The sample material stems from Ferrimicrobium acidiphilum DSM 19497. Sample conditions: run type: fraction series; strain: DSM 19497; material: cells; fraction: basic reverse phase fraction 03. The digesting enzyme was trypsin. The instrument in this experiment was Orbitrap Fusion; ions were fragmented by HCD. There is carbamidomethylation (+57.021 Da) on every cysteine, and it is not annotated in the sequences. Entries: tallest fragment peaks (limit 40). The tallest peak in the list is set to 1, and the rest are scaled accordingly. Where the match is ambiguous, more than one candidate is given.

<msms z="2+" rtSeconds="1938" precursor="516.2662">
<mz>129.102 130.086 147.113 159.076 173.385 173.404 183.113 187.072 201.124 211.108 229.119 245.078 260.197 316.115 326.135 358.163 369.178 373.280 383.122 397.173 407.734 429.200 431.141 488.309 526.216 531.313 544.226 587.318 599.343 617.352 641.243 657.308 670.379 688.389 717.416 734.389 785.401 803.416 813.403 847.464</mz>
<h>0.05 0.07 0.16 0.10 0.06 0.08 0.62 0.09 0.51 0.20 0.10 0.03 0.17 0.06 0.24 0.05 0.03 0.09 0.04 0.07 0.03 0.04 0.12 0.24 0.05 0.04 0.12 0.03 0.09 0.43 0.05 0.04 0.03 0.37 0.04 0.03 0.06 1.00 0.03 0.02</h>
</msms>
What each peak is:
  147.113 y1
  260.197 y2
  373.280 y3
  488.309 y4
  617.352 y5
  688.389 y6
  803.416 y7
  229.119 b2
  544.226 b5
  129.102 y1-H2O
  130.086 y1-NH3
  599.343 y5-H2O
  670.379 y6-H2O
  785.401 y7-H2O
  211.108 b2-H2O
  326.135 b3-H2O
  397.173 b4-H2O
  526.216 b5-H2O
  641.243 b6-H2O
  201.124 a2
  159.076 int DA-CO
  187.072 int DA
  245.078 int ED
  316.115 int DAE
  358.163 int EDL
  429.200 int AEDL
  431.141 int DAED
Candidates, best first:
  EVDAEDLLK	0.99
Mods: none
Monoisotopic mass: 1030.5183 Da
Mass error: -0.4 ppm
Explained intensity: 81%
Cleavages seen: 7 of 8
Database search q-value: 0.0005
Neutral mass: 1030.518 Da
Residues whose order the peaks leave open: E1-V2